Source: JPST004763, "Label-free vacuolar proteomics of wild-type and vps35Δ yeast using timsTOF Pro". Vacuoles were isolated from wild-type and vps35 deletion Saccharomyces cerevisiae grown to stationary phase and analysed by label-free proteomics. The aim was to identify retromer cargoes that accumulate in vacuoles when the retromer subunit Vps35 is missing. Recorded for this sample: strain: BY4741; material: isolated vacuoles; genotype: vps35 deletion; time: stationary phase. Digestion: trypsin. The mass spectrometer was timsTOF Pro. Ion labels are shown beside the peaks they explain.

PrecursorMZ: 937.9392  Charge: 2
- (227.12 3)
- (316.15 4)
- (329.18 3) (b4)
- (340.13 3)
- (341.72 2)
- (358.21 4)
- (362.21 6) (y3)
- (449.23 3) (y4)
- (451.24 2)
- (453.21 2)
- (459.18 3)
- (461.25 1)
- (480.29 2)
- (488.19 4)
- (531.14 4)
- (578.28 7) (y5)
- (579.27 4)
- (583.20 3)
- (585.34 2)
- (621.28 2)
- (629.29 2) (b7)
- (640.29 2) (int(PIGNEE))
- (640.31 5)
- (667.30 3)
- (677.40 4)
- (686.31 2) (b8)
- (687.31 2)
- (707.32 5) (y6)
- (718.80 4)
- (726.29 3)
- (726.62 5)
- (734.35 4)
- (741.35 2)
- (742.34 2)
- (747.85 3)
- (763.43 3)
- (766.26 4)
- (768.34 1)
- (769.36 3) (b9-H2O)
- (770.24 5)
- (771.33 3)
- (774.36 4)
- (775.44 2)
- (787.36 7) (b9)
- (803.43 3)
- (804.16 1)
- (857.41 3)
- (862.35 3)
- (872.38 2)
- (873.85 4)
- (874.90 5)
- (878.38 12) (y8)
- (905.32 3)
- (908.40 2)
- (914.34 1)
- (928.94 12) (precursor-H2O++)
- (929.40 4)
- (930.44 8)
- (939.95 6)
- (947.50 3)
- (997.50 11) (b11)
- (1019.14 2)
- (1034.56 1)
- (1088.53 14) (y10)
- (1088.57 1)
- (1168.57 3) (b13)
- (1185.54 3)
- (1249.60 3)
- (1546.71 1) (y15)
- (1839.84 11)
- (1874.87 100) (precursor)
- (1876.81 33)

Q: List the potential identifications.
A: ASGLGNEGTPIGNEESTNK - confident, 99%